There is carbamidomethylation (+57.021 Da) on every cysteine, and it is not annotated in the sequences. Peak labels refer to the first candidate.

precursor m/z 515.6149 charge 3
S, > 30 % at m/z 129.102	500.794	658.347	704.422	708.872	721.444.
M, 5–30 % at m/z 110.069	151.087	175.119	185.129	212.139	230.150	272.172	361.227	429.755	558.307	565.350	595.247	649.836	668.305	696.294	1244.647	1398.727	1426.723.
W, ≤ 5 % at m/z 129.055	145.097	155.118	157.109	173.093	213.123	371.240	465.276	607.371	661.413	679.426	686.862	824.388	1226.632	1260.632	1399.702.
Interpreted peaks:
| m/z | ion |
|---|---|
| 175.119 | y1+ |
| 272.172 | y2+ |
| 371.240 | y3+ |
| 721.444 | y6+ |
| 361.227 | y6++ |
| 429.755 | y7++ |
| 465.276 | y8++ |
| 500.794 | y9++ |
| 558.307 | y10++ |
| 1244.647 | y11+ |
| 658.347 | y12++ |
| 708.872 | y13++ |
| 230.150 | b2+ |
| 824.388 | b8+ |
| 157.109 | y1-H2O+ |
| 607.371 | y5-NH3+ |
| 704.422 | y6-NH3+ |
| 1226.632 | y11-H2O+ |
| 649.836 | y12-NH3++ |
| 1398.727 | y13-H2O+ |
| 1399.702 | y13-NH3+ |
| 212.139 | b2-H2O+ |
| 213.123 | b2-NH3+ |
| 145.097 | internal-TA-CO |
| 173.093 | internal-TA |
Hits:
* KTAEDAAHPPRVPR: 99%
Modifications: none | Calculated monoisotopic mass: 1543.8219 Da | Error: +0.6 ppm | Cleavages seen: 11 of 13 | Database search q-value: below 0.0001 | Precursor neutral mass: 1543.823 Da | Order not shown by the fragments: P9-R11

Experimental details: The biological source of the sample is Sordaria macrospora. Sample conditions: strain: R19027 (wild type); genotype: wild type; genome: PRJNA391581; material: mycelium; time: 7 days; medium: BMM liquid medium; method: trypsin digestion, pH 8. Protein cleavage by trypsin.